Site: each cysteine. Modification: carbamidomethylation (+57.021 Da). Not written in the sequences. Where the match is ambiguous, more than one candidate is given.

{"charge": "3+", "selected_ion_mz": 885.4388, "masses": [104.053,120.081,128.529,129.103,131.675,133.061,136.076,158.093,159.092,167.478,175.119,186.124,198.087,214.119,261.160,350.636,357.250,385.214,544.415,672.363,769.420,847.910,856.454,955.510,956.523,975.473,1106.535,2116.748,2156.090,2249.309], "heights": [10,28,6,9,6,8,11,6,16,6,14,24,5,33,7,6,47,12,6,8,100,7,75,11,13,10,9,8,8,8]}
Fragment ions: [(175.119, "y1 +R"), (672.363, "y6"), (769.420, "y7 +P"), (385.214, "y7 2+"), (856.454, "y8 +S"), (955.510, "y9 +V"), (214.119, "b2 +NV"), (158.093, "y1-NH3"), (186.124, "a2"), (104.053, "Imm-M"), (120.081, "Imm-F"), (159.092, "Imm-W")]
First choice: NVMPEPFPWDEMLLVSPPAEVTR, strong, 90%
Monoisotopic mass: 2653.2920 Da | Precursor mass error: +1.0 ppm | Intensity explained: 65% | Taxon: Trypanosoma brucei

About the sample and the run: The biological source of the sample is Trypanosoma brucei. Cleaved with trypsin. The spectra were recorded on Q Exactive. Processing: isotope clusters collapsed and converted to charge 1; other peaks left as measured.